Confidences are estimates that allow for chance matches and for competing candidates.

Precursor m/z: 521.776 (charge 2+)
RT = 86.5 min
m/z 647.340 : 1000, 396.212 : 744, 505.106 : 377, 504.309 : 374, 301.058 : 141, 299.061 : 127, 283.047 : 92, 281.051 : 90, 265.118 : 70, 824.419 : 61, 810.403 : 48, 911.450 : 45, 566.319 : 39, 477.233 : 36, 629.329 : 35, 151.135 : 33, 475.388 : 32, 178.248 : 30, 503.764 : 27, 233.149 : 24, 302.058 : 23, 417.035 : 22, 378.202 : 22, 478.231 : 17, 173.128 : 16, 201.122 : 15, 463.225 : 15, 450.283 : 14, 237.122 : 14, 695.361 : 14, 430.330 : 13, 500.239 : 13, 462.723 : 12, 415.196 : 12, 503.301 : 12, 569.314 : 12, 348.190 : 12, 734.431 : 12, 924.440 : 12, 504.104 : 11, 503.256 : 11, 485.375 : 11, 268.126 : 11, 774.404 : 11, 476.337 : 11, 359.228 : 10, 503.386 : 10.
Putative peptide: SLFEGIYTI [possible, 55%]; alternatively SLFEAVYTL [possible, 45%]
More than one peptide fits the precursor and some of the fragments.
Observed mass: 1041.537 Da
Explained peaks under the best match:
m/z 173.13: a(2)
m/z 201.12: b(2)
m/z 233.15: y(2)
m/z 237.12: internal YT-28
m/z 265.12: internal YT
m/z 348.19: b(3)
m/z 378.20: y(3)-18
m/z 396.21: y(3)
m/z 477.23: b(4)
m/z 566.32: y(5)
m/z 629.33: b(6)-18
m/z 647.34: b(6)
m/z 695.36: y(6)
m/z 810.40: b(7)
m/z 824.42: y(7)-18
m/z 911.45: b(8)

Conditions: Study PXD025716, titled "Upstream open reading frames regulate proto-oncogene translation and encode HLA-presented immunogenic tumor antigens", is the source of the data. The material is from Homo sapiens. HLA class I immunoaffinity purification with pan-HLA antibody W6/32 from CD34-enriched progenitor cells; peptides separated on 25 cm PepMap nano-LC column, 90 min gradient, Orbitrap Fusion Lumos, data-dependent top-speed CID, m/z 400–650. Sample conditions: material: CD34-enriched hematopoietic progenitor cells from mobilized blood; clinical group: benign (no hematological malignancy); extract: HLA class I peptides (W6/32 immunoaffinity); method: nano-LC-MS/MS, Orbitrap Fusion Lumos, CID, positive. No enzymatic digestion preceded the measurement of these peptides. The fragmentation method was CID.